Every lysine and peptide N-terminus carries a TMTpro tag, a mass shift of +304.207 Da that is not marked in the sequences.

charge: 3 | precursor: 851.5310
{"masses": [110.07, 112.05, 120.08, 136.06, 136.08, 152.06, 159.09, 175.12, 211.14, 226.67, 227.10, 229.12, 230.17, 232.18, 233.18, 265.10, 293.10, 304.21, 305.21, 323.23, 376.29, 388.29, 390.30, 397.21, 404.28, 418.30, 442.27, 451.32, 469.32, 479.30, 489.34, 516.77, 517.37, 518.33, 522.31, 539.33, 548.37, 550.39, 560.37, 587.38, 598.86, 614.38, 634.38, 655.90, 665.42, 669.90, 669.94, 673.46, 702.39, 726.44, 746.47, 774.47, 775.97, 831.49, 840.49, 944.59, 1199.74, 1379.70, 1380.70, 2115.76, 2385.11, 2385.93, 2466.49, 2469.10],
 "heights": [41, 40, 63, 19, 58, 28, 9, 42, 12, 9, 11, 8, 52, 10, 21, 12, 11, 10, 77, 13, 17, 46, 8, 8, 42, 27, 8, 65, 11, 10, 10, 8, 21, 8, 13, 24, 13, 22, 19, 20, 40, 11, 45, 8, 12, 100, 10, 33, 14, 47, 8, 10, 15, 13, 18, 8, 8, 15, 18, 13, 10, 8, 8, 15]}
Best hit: VIQEGLEGLVLKDVK, 0.90
Chemical formula: C98[13C]21H205N21[15N]6O32
Error: -2.3 ppm
Bond coverage: 7 of 14
Protein's organism: Homo sapiens
Stretches of unproven order: Q3-E4, L6-K12
Assigned peaks:
  451.32 y1
  550.39 y2
  665.42 y3
  404.28 b1
  517.37 b2
  774.47 b4
  831.49 b5
  376.29 a1
  746.47 a4
  305.21 tag ion

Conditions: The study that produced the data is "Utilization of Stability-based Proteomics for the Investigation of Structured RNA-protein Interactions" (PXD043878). Species of origin: Homo sapiens. Sample details: strain: LNCaP; material: nuclear lysate. The sample was digested using trypsin. Spectra from Orbitrap Exploris 480, fragmentation method HCD.